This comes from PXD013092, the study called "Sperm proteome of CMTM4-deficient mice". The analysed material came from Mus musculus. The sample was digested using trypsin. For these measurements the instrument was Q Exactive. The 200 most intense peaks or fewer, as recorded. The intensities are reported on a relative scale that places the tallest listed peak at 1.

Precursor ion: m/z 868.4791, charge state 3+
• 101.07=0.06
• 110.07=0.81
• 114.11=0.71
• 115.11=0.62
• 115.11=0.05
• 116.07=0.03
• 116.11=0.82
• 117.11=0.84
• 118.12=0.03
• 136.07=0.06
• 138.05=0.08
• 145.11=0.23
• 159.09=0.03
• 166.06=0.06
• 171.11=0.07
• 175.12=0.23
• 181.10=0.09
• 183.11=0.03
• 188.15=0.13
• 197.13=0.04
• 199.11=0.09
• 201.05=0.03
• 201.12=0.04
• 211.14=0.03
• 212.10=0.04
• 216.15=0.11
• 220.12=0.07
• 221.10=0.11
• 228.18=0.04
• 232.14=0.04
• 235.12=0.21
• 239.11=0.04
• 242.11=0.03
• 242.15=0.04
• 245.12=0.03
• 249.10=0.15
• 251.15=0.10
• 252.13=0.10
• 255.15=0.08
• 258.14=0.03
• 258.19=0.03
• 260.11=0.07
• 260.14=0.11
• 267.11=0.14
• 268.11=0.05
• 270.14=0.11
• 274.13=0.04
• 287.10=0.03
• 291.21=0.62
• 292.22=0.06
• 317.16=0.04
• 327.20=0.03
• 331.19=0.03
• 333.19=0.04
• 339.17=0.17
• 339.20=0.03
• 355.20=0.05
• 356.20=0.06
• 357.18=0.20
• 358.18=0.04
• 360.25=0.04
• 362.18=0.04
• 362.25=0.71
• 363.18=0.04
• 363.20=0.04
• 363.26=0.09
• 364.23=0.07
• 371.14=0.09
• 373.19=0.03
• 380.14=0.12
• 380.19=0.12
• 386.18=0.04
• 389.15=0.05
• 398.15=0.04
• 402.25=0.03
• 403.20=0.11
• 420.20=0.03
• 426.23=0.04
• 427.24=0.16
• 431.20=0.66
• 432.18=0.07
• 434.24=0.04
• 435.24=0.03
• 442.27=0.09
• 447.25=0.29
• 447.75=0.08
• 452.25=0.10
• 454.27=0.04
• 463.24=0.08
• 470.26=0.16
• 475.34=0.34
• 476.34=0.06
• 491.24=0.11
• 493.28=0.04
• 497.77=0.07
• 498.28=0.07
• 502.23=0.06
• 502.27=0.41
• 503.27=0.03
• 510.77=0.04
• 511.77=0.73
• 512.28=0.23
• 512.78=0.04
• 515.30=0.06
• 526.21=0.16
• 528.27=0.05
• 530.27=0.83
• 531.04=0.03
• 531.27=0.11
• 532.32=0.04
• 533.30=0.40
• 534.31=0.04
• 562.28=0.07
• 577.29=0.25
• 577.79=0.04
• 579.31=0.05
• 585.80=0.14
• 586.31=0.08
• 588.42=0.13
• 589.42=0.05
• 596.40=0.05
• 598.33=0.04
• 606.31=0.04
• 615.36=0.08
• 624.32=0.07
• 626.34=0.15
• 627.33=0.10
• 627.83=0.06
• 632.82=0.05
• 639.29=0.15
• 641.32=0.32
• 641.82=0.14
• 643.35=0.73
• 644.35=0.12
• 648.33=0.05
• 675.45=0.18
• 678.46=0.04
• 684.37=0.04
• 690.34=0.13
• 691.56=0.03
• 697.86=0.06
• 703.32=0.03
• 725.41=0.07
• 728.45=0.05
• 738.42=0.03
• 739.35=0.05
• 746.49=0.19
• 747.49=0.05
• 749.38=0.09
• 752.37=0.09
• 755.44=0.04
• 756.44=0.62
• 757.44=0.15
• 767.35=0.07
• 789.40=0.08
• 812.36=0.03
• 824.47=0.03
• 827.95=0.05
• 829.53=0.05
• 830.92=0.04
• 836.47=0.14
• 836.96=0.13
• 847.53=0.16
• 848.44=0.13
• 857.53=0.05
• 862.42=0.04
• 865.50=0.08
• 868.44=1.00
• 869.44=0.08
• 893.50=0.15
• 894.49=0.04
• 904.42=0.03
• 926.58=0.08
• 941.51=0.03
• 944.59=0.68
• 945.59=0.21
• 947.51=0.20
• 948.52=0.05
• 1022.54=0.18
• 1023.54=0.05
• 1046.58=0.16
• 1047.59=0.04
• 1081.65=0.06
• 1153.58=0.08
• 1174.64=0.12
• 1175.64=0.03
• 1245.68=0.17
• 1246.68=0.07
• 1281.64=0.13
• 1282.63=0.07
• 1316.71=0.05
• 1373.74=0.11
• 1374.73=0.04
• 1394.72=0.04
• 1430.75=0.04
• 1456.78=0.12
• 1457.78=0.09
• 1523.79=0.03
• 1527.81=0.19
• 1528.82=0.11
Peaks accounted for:
- 101.07: Imm-Q
- 110.07: Imm-H
- 114.11: reporter ion
- 115.11: reporter ion
- 115.11: reporter ion
- 116.11: reporter ion
- 117.11: reporter ion
- 118.12: reporter ion 13C
- 145.11: whole tag
- 171.11: internal PT-28
- 181.10: internal PT-18
- 183.11: internal SL-18
- 199.11: internal PT
- 201.12: internal SL
- 232.14: a1
- 235.12: internal HP
- 239.11: internal HE-28
- 242.15: internal QI
- 249.10: internal HE-18
- 251.15: internal LH
- 252.13: internal PTA-18
- 260.11: internal MQ
- 260.14: b1
- 267.11: internal HE
- 268.11: internal HE 13C
- 270.14: internal PTA
- 291.21: y1
- 292.22: y1 13C
- 317.16: b2
- 327.20: internal NVL
- 357.18: internal PTAS
- 358.18: internal PTAS 13C
- 362.18: internal LHE-18
- 362.25: y2
- 363.18: internal QHP
- 363.26: y2 13C
- 364.23: internal LLH
- 371.14: internal EMQ-18
- 373.19: internal MQI
- 380.14: internal HEM-18
- 380.19: internal LHE
- 389.15: internal EMQ
- 398.15: internal HEM
- 403.20: a3
- 431.20: b3
- 447.25: b7^2
- 447.75: b7^2 13C
- 470.26: internal PTASL
- 475.34: y3
- 476.34: y3 13C
- 493.28: internal LLHE
- 502.23: internal EMQI
- 502.27: a4
- 503.27: a4 13C
- 511.77: b8^2
- 512.28: b8^2 13C
- 512.78: b8^2 13C2
- 526.21: internal HEMQ
- 530.27: b4
- 531.27: b4 13C
- 532.32: y9-18^2
- 577.29: b9^2
- 577.79: b9^2 13C
- 588.42: y4
- 589.42: y4 13C
- 615.36: a5
- 632.82: b10-17^2
- 641.32: b10^2
- 641.82: b10^2 13C
- 643.35: b5
- 644.35: b5 13C
- 675.45: y5
- 697.86: b11^2
- 728.45: a6
- 738.42: b6-18
- 746.49: y6
- 747.49: y6 13C
- 756.44: b6
- 757.44: b6 13C
- 829.53: y7-18
- 847.53: y7
- 865.50: a7
- 893.50: b7
- 894.49: b7 13C
- 926.58: y8-18
- 944.59: y8
- 945.59: y8 13C
- 1022.54: b8
- 1023.54: b8 13C
- 1081.65: y9
- 1153.58: b9
- 1281.64: b10
- 1282.63: b10 13C
- 1394.72: b11
Top hit: [iTRAQ4plex]-DGNVLLHEMQIQHPTASLIAK[iTRAQ4plex]
Estimated probability: 50%
Lower-ranked matches: [iTRAQ4plex]-DGNVLLHEMQIQHPTASIIAK[iTRAQ4plex] (prob. 50%)
Neutral mass: 2602.415 Da